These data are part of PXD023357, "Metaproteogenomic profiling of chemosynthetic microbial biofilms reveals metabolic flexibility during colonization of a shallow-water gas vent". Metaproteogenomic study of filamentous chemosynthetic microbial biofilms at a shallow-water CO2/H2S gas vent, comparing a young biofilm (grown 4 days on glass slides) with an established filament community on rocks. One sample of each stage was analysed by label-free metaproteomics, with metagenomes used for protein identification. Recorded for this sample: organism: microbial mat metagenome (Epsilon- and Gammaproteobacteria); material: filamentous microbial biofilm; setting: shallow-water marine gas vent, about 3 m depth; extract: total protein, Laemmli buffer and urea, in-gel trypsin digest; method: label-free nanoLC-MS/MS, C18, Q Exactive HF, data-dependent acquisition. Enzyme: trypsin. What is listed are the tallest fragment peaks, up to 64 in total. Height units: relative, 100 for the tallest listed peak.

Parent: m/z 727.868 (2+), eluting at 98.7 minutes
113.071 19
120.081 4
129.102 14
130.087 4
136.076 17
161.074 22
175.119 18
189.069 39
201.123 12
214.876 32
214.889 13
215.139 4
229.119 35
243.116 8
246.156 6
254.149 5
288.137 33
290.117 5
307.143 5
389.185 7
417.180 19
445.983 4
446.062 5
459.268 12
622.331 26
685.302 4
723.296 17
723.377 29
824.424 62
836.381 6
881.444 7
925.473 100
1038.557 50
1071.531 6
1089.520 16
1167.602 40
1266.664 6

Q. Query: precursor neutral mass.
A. M = (m/z − 1.00728) × 2 = 1453.721 Da.

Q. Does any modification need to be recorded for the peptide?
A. Modifications to report: none.

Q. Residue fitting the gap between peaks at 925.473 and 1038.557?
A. The separation is 113.084, consistent with leucine or isoleucine (L/I) at residue mass 113.084.

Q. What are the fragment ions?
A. y1 +R at 175.12, y2 +A at 246.16, y4 +NV at 459.27, y5 +Y at 622.33, y6 +T at 723.38, y7 +T at 824.42, y8 +T at 925.47, y9 +L at 1038.56, y10 +E at 1167.60, y11 +V at 1266.66, b2 +GM at 189.07, b3 +V at 288.14, b4 +E at 417.18, a2 at 161.07, a4 at 389.19, int. VE-CO at 201.12, int. LT at 215.14, int. VE at 229.12, immonium Y at 136.08

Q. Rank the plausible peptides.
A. GMVELTTTYNVAR
How sure: very high, 99%
Could also be: none found

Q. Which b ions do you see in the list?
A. b2, b3 and b4.

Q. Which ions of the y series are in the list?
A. y1, y2, y4, y5, y6, y7, y8, y9, y10 and y11.